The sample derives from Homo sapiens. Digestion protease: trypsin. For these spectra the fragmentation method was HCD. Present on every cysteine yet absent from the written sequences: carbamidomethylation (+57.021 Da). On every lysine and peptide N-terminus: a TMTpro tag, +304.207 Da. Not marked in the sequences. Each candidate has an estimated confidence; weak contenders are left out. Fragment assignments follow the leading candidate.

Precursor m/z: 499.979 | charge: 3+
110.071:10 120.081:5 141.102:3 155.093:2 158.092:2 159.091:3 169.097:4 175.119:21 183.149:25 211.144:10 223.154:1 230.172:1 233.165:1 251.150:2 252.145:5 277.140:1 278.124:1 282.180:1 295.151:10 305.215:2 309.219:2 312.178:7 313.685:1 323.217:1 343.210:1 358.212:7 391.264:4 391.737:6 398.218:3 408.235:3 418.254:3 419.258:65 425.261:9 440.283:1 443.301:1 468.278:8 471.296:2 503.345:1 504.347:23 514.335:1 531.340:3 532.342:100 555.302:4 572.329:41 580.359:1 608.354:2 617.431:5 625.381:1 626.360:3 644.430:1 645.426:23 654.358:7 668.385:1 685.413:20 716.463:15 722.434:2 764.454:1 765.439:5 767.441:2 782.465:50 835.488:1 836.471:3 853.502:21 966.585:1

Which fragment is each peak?
- 175.12: y1
- 312.18: y2
- 425.26: y3
- 572.33: y4
- 685.41: y5
- 343.21: y5^2+
- 782.47: y6
- 391.74: y6^2+
- 853.50: y7
- 966.59: y8
- 419.26: b1
- 532.34: b2
- 645.43: b3
- 716.46: b4
- 158.09: y1-NH3
- 295.15: y2-NH3
- 408.24: y3-NH3
- 555.30: y4-NH3
- 668.39: y5-NH3
- 765.44: y6-NH3
- 836.47: y7-NH3
- 514.34: b2-H2O
- 391.26: a1
- 504.35: a2
- 617.43: a3
- 141.10: int. AP-CO
- 169.10: int. AP
- 183.15: int. PI-CO
- 211.14: int. PI
- 223.15: int. LH-CO
- 251.15: int. LH
- 282.18: int. IAP
- 358.21: int. PIF
- 398.22: int. FLH
- 471.30: int. PIFL
- 608.35: int. PIFLH
- 110.07: imm H
- 120.08: imm F
- 305.22: intact tag

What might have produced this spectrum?
NLIAPIFLHR (99%)